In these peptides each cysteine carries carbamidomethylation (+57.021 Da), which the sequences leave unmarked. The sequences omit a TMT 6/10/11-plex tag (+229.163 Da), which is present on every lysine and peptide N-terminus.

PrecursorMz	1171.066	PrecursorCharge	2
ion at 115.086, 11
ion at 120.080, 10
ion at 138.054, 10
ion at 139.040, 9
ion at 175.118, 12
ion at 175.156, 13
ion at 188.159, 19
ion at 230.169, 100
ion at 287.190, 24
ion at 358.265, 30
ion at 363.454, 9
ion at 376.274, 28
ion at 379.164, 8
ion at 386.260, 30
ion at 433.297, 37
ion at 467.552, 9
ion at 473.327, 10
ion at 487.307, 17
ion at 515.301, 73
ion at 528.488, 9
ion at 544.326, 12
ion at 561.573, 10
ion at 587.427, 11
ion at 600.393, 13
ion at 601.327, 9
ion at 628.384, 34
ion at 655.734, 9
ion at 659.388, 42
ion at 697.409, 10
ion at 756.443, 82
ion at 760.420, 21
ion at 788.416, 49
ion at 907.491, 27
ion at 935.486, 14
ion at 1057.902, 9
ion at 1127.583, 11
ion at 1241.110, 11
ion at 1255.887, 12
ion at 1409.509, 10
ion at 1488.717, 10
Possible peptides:
1. GVELCFPENET[Phospho]PPEGK - 99%
PTMs: phosphorylation on T11
Molecular formula: C94[13C]8H160N21[15N]2O35PS
Share of listed intensity explained: 73%
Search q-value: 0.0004
Peaks accounted for:
mz,ion
376.274,y1
433.297,y2
659.388,y4
756.443,y5
287.190,b1
386.260,b2
515.301,b3
628.384,b4
788.416,b5
935.486,b6
544.326,y3-H2O
358.265,a2
487.307,a3
600.393,a4
760.420,a5
907.491,a6
120.080,immonium F
230.169,whole tag

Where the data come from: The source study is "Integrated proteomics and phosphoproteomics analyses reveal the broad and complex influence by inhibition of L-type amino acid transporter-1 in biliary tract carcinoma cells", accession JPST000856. Species of origin: Homo sapiens. Recorded for this sample: strain: KKU-213; material: biliary tract cancer cells; extract: IMAC phosphopeptide enrichment. enzyme=trypsin. These spectra were measured on Q Exactive.